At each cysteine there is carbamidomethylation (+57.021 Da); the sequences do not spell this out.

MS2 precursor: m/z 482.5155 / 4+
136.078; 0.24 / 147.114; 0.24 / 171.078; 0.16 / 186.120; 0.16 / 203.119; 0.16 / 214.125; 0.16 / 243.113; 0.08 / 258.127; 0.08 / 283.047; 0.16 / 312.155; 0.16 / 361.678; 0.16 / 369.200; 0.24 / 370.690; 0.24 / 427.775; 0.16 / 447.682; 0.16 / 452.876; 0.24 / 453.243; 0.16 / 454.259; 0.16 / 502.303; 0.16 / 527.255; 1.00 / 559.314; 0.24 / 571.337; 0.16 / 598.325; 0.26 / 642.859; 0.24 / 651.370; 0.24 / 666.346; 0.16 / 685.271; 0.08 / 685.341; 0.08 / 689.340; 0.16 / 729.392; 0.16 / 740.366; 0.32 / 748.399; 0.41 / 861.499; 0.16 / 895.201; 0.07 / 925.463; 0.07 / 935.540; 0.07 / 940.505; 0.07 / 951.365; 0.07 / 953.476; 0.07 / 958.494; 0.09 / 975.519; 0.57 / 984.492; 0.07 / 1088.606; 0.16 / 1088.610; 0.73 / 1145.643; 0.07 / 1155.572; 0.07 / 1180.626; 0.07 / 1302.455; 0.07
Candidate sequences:
  TRPDGVNVINIGKTWEK, probability 99%
Modifications: none
Elemental formula: C85H139N25O26
Calculated mass: 1926.0323 Da
Bonds covered: 8 of 16
Precursor neutral mass: 1926.033 Da
Stretches of unproven order: T1-G5, G12-E16
Interpreted peaks: [(147.114, "y1+"), (748.399, "y6+"), (861.499, "y7+"), (975.519, "y8+"), (1088.610, "y9+"), (651.370, "y11++"), (527.255, "b5+"), (740.366, "b7+"), (370.690, "b7++"), (958.494, "y8-NH3+"), (642.859, "y11-NH3++"), (361.678, "b7-H2O++")]

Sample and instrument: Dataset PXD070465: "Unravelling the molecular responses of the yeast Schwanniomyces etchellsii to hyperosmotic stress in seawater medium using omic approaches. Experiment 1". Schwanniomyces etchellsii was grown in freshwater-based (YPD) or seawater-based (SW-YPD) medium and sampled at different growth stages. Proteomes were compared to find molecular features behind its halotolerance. Experimental condition: organism: Schwanniomyces etchellsii; strain: CECT 11406; material: yeast cells. For digestion, trypsin was used. Acquisition was done on TripleTOF 6600+.